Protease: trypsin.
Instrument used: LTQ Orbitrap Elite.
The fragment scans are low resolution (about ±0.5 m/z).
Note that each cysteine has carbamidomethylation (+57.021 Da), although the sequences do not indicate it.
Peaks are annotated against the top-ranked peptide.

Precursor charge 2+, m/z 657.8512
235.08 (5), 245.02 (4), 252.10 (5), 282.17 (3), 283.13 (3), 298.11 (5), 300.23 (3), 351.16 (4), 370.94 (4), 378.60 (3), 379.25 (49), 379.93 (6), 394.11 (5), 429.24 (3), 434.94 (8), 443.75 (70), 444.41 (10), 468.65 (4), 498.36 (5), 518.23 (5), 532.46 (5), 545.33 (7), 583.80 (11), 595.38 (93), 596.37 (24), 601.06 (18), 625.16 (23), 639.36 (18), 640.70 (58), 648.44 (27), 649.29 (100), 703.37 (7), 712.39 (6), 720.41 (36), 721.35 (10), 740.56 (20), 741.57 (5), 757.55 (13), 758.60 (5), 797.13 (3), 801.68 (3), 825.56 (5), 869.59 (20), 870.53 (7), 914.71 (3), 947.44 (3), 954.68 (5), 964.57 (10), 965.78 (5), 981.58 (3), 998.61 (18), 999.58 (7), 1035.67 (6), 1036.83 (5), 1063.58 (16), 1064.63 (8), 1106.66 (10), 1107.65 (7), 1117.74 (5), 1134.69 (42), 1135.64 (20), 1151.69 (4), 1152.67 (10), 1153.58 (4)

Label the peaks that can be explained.
649.29 -> precursor-18^2, 595.38 -> y5, 443.75 -> y7^2, 379.25 -> y6^2, 1134.69 -> b11, 720.41 -> b7, 596.37 -> y5 isotope, 740.56 -> y6-17, 1135.64 -> b11 isotope, 869.59 -> y7-17, 998.61 -> y8-17, 601.06 -> y10^2, 1063.58 -> b10, 757.55 -> y6, 964.57 -> b9, 721.35 -> b7 isotope, 1106.66 -> a11, 1064.63 -> b10 isotope, 703.37 -> b7-17, 999.58 -> y8-17 isotope, 870.53 -> y7-17 isotope, 252.10 -> y2, 498.36 -> y4, 741.57 -> y6-17 isotope, 758.60 -> y6 isotope, 351.16 -> y3, 300.23 -> b4, 429.24 -> b5, 947.44 -> b9-17, 282.17 -> b4-18

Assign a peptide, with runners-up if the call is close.
GGGQEER[+6.0201]PFVAR[+6.0201]
Probability correct: 0.99

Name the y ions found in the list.
y2, y3, y4, y5, y6, y7 and y10.

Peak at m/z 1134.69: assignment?
The peak at m/z 1134.69 is b11: the first 11 residues (GGGQEERPFVA), charge 1+.